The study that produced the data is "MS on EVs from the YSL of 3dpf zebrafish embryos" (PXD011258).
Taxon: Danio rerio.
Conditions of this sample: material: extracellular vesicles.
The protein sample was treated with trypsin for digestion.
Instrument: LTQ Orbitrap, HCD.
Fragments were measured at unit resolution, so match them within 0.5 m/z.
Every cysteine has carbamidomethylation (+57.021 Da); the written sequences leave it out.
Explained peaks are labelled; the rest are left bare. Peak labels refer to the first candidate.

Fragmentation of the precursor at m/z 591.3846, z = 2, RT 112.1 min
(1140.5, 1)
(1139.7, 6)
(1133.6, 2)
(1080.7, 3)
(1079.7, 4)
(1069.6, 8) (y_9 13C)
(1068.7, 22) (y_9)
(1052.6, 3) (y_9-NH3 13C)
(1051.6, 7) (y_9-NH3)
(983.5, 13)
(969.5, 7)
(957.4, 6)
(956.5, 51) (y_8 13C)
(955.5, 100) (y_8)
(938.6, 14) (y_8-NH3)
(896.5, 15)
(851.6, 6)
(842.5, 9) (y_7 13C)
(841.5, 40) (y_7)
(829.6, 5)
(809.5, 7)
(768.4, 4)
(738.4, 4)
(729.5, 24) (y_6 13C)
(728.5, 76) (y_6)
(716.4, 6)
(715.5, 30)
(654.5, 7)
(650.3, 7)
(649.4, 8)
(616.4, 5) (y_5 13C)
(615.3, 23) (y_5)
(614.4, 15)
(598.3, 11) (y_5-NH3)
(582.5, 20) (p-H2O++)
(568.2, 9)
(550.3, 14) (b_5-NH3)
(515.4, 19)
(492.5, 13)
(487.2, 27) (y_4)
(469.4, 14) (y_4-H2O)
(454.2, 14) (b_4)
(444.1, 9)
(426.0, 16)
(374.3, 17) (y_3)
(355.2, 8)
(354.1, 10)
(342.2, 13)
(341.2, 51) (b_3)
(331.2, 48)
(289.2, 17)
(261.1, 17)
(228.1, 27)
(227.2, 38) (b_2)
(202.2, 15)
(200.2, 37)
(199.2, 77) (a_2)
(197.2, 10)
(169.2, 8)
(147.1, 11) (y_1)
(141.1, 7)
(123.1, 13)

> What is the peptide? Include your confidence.
ILNILQLNLK
Estimated confidence: 0.99

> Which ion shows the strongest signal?
m/z 955.5 corresponds to y_8, i.e. the last 8 residues (NILQLNLK), charge 1+.

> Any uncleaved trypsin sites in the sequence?
There are none.